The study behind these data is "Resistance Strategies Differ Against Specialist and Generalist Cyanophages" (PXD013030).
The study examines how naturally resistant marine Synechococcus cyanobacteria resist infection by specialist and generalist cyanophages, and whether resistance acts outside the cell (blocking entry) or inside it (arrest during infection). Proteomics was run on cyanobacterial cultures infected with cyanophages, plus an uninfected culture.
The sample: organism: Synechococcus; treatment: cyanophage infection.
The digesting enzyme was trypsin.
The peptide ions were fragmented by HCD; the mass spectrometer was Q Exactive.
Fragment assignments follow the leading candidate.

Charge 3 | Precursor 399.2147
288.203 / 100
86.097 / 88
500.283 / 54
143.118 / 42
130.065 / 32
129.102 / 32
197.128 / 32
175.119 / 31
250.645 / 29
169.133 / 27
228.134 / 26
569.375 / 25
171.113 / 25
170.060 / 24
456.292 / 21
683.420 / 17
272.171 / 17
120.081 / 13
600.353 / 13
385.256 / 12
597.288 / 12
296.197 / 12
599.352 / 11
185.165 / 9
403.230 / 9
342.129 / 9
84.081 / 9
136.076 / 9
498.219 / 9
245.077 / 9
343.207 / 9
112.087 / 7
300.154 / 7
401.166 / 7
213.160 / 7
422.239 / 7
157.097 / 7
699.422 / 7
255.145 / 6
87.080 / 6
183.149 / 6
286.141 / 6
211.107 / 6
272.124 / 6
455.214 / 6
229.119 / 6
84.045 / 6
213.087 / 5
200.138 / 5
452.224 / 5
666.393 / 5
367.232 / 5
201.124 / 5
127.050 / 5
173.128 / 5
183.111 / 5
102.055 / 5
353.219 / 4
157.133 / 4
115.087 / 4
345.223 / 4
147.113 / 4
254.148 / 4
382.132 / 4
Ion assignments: 288.20 = y2 | 86.10 = immonium L/I | 500.28 = y4 | 129.10 = a2 | 197.13 = internal-PV | 175.12 = y1 | 250.65 = y4²⁺ | 169.13 = internal-PV-CO | 597.29 = b6 | 296.20 = internal-PVV | 599.35 = y5 | 403.23 = y3 | 342.13 = internal-DEP | 498.22 = b5 | 245.08 = internal-DE | 112.09 = immonium R-NH3 | 401.17 = b4 | 157.10 = b2 | 272.12 = b3 | 229.12 = internal-DI | 84.05 = immonium E-H2O | 213.09 = internal-PD | 201.12 = internal-DI-CO | 102.06 = immonium E
Proposed peptide: GVDEPVVPDIR (prob. 0.99)
PTMs: none | Molecular formula: C52H86N14O18 | Theoretical neutral mass: 1194.6245 Da | Precursor error: -1.8 ppm | Intensity explained: 54% | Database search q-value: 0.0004 | Measured neutral mass: 1194.622 Da | Stretches of unproven order: G1-V2